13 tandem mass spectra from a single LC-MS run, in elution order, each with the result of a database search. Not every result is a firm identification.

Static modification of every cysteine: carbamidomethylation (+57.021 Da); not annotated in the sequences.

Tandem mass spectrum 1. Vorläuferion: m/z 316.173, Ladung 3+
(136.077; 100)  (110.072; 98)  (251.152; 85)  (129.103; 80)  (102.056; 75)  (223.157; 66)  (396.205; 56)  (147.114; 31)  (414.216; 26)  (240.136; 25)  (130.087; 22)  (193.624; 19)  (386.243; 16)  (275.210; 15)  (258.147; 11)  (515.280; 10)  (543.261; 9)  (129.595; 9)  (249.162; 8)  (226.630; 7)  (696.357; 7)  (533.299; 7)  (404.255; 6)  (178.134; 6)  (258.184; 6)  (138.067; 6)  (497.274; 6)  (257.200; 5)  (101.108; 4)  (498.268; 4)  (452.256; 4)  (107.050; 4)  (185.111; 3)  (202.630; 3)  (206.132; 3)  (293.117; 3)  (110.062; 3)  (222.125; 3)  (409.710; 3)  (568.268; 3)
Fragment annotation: {"Imm-Y": 136.077, "Imm-H": 110.072, "b_2": 251.152, "y_1-H2O": 129.103, "Imm-E": 102.056, "a_2": 223.157, "b_3-H2O": 396.205, "y_1": 147.114, "b_3": 414.216, "y_1-NH3": 130.087, "y_3-H2O++": 193.624, "y_3-H2O": 386.243, "y_2": 275.210, "y_4-H2O++": 258.147, "b_4": 543.261, "y_2-NH3++": 129.595, "y_5": 696.357, "y_4": 533.299, "y_3": 404.255, "y_2-NH3": 258.184, "y_2-H2O": 257.200, "Imm-K": 101.108, "y_3++": 202.630, "internal-YE": 293.117}
Peptide matches:
1. HLYEEKK: 99%
Observed mass: 945.497 Da

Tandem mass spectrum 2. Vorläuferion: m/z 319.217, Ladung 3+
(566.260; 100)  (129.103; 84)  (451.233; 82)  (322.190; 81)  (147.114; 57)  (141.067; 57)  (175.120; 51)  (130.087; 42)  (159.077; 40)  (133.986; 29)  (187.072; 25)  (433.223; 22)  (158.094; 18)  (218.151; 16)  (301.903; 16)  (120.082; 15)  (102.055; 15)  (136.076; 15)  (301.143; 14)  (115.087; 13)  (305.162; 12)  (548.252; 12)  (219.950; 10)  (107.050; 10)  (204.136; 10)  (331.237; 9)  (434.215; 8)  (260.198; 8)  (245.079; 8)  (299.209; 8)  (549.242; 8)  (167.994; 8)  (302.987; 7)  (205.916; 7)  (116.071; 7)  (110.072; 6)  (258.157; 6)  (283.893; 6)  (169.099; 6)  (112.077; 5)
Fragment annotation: {"y_1-H2O": 129.103, "y_1": 147.114, "y_1-NH3": 130.087, "y_2": 218.151, "y_3": 331.237}
Peptide matches:
1. SKKPALIAK: 90%
Taxon: Bombyx mori | Observed mass: 954.629 Da

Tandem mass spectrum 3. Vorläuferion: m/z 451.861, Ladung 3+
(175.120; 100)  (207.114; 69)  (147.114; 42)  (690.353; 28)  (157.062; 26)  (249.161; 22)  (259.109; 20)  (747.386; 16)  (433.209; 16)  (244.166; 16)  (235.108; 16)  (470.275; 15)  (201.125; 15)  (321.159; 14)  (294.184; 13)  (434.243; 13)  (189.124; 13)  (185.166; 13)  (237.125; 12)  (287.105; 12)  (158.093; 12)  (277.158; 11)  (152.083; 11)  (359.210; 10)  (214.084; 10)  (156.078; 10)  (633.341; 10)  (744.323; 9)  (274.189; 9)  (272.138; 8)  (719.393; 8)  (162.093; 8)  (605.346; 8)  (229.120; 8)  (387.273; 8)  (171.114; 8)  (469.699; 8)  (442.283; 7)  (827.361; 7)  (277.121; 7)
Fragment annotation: {"a_2": 207.114, "y_1": 147.114, "b_2": 235.108, "y_6": 744.323}
Peptide matches:
1. SFVEM(+15.99)DSHEEK: 90%
Taxon: Bombyx mori | Observed mass: 1352.561 Da

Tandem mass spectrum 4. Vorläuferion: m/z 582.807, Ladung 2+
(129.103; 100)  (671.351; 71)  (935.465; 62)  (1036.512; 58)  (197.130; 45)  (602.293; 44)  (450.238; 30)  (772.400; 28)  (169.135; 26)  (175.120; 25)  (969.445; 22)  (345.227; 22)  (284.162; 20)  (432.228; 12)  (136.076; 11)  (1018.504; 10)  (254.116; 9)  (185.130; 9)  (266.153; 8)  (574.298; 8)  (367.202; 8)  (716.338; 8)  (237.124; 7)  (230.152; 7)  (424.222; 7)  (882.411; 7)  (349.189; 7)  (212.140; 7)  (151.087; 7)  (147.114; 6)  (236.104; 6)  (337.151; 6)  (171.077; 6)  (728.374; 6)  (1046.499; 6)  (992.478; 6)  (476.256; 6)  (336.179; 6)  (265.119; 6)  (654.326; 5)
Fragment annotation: {"y_6": 671.351, "y_8": 935.465, "y_9": 1036.512, "y_7": 772.400, "y_1": 175.120, "y_3": 345.227, "Imm-Y": 136.076, "y_9-H2O": 1018.504, "y_5": 574.298, "internal-TY-CO": 237.124, "b_2": 230.152, "b_2-H2O": 212.140, "b_4-H2O": 476.256, "y_6++": 336.179, "internal-TY": 265.119, "y_6-NH3": 654.326}
Peptide matches:
1. KTYTPNDVAR: 99%
Observed mass: 1163.599 Da

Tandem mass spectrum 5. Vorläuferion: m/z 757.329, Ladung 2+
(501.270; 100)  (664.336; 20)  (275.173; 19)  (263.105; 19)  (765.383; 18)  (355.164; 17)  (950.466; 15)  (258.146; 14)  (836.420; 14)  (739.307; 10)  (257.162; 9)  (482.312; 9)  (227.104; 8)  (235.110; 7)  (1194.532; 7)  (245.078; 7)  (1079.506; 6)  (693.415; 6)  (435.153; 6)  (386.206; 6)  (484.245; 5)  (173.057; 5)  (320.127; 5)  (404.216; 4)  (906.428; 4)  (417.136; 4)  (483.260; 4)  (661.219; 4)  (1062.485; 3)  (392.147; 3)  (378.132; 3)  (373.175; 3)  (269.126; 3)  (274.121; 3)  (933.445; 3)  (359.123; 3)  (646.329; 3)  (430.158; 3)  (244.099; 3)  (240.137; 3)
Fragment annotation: {"y_4": 501.270, "y_5": 664.336, "y_2": 275.173, "internal-DF": 263.105, "y_6": 765.383, "internal-PEQ": 355.164, "y_8": 950.466, "y_2-NH3": 258.146, "y_7": 836.420, "y_2-H2O": 257.162, "internal-PE": 227.104, "internal-DF-CO": 235.110, "y_10": 1194.532, "internal-DE": 245.078, "y_9": 1079.506, "b_4": 435.153, "y_3-H2O": 386.206, "y_4-NH3": 484.245, "b_2": 173.057, "b_3": 320.127, "y_3": 404.216, "y_4-H2O": 483.260, "b_6-NH3": 661.219, "y_9-NH3": 1062.485, "internal-FDE": 392.147, "internal-DFD": 378.132, "y_8-NH3": 933.445, "internal-DEN": 359.123, "y_5-H2O": 646.329, "internal-DENA": 430.158}
Peptide matches:
1. GDFDENATYPEQK: 99%
Taxon: Bombyx mori | Observed mass: 1512.643 Da

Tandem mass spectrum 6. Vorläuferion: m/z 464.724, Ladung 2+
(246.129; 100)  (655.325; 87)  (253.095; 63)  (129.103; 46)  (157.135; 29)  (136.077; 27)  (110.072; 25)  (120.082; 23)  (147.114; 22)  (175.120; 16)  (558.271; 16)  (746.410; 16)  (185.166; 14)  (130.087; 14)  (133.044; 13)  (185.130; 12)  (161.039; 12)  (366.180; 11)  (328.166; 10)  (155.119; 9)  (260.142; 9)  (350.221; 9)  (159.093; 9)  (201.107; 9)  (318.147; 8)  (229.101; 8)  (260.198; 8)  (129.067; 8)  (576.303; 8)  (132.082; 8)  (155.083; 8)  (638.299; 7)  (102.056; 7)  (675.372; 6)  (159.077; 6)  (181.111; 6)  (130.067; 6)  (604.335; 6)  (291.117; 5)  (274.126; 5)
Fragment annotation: {"a_2": 246.129, "y_5": 655.325, "Imm-Y": 136.077, "y_1": 175.120, "y_4": 558.271, "a_1": 133.044, "y_5++": 328.166, "internal-PGY": 318.147, "y_5-NH3": 638.299, "b_2": 274.126}
Peptide matches:
1. CIPGYYR: 80%
Observed mass: 927.433 Da

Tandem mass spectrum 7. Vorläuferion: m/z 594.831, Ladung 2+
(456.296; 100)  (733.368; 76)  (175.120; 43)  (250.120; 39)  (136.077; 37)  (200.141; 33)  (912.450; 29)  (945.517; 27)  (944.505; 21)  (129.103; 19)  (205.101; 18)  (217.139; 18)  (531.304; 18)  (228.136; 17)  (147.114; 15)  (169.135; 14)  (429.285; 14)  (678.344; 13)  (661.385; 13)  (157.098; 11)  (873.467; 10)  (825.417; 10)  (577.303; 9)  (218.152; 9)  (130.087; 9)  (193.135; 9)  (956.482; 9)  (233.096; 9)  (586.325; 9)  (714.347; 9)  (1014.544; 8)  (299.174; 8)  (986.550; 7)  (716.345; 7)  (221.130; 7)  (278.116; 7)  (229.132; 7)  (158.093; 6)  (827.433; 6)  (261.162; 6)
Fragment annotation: {"y_4": 456.296, "b_6": 733.368, "y_1": 175.120, "Imm-Y": 136.077, "a_2": 200.141, "y_8-NH3": 944.505, "b_2": 228.136, "y_7-NH3": 873.467, "prec-NH3++": 586.325, "b_9": 1014.544, "b_3": 299.174, "a_9": 986.550, "b_6-NH3": 716.345, "y_2-NH3": 229.132, "y_1-NH3": 158.093}
Peptide matches:
1. NLAYRDPIAR: 90%
Observed mass: 1187.647 Da

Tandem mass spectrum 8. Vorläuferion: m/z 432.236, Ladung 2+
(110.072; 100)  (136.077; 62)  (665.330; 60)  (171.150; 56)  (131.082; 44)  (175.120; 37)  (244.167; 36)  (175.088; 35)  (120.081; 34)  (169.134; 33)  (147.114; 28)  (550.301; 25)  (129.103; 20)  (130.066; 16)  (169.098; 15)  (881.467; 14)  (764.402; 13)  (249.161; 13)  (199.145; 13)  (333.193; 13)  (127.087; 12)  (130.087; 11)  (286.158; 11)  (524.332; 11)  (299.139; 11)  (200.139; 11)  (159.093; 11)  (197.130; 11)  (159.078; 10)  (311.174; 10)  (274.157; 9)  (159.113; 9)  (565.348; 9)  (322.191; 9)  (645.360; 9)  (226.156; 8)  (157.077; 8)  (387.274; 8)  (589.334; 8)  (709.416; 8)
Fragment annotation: {"y_5": 665.330, "a_2": 171.150, "y_1": 175.120, "Imm-F": 120.081, "y_4": 550.301, "y_6": 764.402, "b_2": 199.145}
Peptide matches:
1. VVDFIDR: 95%
Taxon: Bombyx mori | Observed mass: 862.457 Da

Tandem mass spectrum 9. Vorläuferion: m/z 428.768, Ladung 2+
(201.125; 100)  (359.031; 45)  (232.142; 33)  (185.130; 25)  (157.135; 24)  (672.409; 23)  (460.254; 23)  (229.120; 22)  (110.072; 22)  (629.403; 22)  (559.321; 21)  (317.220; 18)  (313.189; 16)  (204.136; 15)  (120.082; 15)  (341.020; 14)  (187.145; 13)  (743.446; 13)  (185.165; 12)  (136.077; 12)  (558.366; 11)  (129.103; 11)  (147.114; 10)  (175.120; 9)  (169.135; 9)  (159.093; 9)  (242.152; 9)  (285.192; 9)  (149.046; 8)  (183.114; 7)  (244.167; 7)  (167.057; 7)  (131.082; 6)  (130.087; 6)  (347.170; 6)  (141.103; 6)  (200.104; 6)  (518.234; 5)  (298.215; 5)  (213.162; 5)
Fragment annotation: {"y_2": 232.142, "b_2": 185.130, "a_2": 157.135, "y_6": 672.409, "y_4": 460.254, "y_5": 559.321, "y_7": 743.446, "y_1": 175.120, "y_3": 347.170, "b_3": 298.215}
Peptide matches:
1. LALVLDGR: 99%
Observed mass: 855.521 Da

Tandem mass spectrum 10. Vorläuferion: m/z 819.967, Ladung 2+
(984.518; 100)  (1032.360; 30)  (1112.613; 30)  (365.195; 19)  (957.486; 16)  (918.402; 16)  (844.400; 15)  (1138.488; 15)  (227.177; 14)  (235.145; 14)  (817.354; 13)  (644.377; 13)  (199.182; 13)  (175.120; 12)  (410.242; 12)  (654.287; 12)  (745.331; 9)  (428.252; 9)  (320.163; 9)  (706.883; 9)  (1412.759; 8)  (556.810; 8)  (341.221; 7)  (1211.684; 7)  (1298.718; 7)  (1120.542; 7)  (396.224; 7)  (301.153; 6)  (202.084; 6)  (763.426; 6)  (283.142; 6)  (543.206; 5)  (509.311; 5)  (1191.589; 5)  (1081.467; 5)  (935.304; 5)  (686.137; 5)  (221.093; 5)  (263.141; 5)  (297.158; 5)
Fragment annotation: {"y_8": 984.518, "y_9": 1112.613, "b_2": 227.177, "y_5": 644.377, "a_2": 199.182, "y_1": 175.120, "b_4-H2O": 410.242, "b_4": 428.252, "y_12++": 706.883, "y_12": 1412.759, "y_9++": 556.810, "b_3": 341.221, "y_10": 1211.684, "y_11": 1298.718, "internal-NSV": 301.153, "internal-NS": 202.084, "y_13++": 763.426, "internal-NSV-H2O": 283.142, "b_5-H2O": 509.311}
Peptide matches:
1. ILNSVKPQDLENLR: 99%
Taxon: Bombyx mori | Observed mass: 1637.919 Da

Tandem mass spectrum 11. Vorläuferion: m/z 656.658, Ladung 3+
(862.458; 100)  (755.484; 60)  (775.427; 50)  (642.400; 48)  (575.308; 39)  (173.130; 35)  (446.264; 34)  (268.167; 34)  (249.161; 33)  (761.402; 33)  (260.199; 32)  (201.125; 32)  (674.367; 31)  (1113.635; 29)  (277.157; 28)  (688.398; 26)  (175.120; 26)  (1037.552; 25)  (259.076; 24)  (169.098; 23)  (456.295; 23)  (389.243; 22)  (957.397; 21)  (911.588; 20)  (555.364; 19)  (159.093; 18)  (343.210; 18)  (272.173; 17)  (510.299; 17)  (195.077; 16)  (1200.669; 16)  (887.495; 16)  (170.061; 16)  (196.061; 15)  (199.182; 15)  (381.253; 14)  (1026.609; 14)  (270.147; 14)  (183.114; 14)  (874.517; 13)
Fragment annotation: {"y_8": 862.458, "y_7": 775.427, "y_5": 575.308, "y_4": 446.264, "y_2": 260.199, "y_6": 688.398, "b_2-H2O": 259.076, "y_3": 389.243}
Peptide matches:
1. EM(+15.99)EDKVSGTLSSLEGELK: 90%
Observed mass: 1966.952 Da

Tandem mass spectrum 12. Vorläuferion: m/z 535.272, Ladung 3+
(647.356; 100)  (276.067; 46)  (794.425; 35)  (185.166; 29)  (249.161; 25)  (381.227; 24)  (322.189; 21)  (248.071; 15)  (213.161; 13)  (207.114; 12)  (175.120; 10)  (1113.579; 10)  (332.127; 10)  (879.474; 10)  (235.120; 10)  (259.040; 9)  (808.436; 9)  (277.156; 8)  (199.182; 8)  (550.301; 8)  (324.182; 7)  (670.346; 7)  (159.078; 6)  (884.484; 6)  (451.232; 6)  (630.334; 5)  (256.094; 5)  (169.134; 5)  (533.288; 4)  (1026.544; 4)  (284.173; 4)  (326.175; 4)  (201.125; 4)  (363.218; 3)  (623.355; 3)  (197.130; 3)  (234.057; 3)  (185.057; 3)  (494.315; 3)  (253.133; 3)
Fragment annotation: {"y_1": 175.120, "a_2": 199.182, "y_5": 670.346, "y_7": 884.484, "y_4": 533.288}
Peptide matches:
1. IIDCAFTLHFNPR: 90%
Taxon: Bombyx mori | Observed mass: 1602.794 Da
Further peaks fit a co-eluting peptide: VLYISFAGQELPHK (3+, m/z 534.63): b_2 213.161, y_2 284.173, y_3 381.227, y_5 623.355, y_7 808.436, y_8 879.474

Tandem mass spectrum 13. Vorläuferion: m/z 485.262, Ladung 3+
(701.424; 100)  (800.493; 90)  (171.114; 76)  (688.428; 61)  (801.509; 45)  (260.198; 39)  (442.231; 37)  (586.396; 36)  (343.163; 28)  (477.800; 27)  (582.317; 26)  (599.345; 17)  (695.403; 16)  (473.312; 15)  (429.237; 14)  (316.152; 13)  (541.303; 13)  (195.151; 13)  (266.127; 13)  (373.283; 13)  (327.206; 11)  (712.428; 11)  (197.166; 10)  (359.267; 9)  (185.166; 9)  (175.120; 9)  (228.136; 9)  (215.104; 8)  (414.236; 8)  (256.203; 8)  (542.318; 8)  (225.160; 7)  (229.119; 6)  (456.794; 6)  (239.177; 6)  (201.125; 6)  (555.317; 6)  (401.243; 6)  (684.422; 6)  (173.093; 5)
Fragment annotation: {"b_2": 266.127}
Peptide matches:
1. HQPMTLLQMLNK: 40%
Observed mass: 1452.764 Da
Further peaks fit a co-eluting peptide: GLVDLNVLK (2+, m/z 485.80): b_2 171.114, y_2 260.198, y_3 359.267, y_5 586.396, y_6 701.424, y_7 800.493

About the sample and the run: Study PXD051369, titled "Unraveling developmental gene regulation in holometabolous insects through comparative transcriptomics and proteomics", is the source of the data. The origin of the sample is Bombyx mori. Sample details: material: whole animal; time: egg, freshly laid (white); stage: egg. Cleavage enzyme: trypsin. Setup: Orbitrap Exploris 480, HCD.